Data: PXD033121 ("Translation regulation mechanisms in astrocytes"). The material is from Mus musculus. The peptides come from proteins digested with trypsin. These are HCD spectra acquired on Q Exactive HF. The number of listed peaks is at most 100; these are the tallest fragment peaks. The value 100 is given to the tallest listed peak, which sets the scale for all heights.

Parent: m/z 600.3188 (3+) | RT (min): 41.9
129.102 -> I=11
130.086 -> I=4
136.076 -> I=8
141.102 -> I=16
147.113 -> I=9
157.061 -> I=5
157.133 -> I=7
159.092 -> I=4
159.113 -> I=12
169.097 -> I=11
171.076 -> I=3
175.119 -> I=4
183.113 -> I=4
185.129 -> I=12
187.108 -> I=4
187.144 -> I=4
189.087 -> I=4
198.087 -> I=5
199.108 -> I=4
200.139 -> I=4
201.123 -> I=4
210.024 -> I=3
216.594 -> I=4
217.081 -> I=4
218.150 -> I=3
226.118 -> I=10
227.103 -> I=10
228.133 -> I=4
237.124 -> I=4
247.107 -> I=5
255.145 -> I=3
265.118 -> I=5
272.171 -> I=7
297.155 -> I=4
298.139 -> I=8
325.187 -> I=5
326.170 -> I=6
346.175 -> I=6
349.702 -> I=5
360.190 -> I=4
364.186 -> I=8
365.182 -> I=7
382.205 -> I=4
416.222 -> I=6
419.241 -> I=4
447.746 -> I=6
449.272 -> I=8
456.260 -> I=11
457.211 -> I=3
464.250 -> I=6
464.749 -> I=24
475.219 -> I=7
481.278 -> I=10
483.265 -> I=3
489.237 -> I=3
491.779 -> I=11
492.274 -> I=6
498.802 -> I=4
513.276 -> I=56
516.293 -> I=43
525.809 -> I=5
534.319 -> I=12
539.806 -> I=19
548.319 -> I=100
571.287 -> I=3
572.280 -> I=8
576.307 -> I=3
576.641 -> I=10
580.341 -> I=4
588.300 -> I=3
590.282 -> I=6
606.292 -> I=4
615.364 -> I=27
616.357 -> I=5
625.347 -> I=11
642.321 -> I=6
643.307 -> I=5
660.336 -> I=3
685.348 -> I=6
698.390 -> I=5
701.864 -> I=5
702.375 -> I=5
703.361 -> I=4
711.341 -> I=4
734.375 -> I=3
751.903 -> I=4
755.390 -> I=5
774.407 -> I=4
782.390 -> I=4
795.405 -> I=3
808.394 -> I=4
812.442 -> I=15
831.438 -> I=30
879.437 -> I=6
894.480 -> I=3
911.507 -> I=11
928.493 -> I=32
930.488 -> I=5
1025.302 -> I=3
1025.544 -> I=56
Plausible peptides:
#1 APQ[Deamidated]VYTIPPPKEQMAK - 45%
#2 other - 55%
Observed mass: 1797.935 Da
Interpreted peaks:
y1-H2O	129.102
y1-NH3	130.086
immonium Y	136.076
a2	141.102
y1	147.113
b2	169.097
y2-H2O	200.139
y2-NH3	201.123
y2	218.150
b3	298.139
internal PQ[Deamidated]V	326.170
internal VYT-H2O	346.175
internal VYT	364.186
y7++	416.222
y8++	464.749
internal PQ[Deamidated]VY	489.237
y9++	513.276
y15+++	576.641
internal PQ[Deamidated]VYT	590.282
y5	606.292
b6-H2O	643.307
internal PQ[Deamidated]VYTI	703.361
b7	774.407
b14-H2O++	782.390
y7	831.438
y8	928.493
y9	1025.544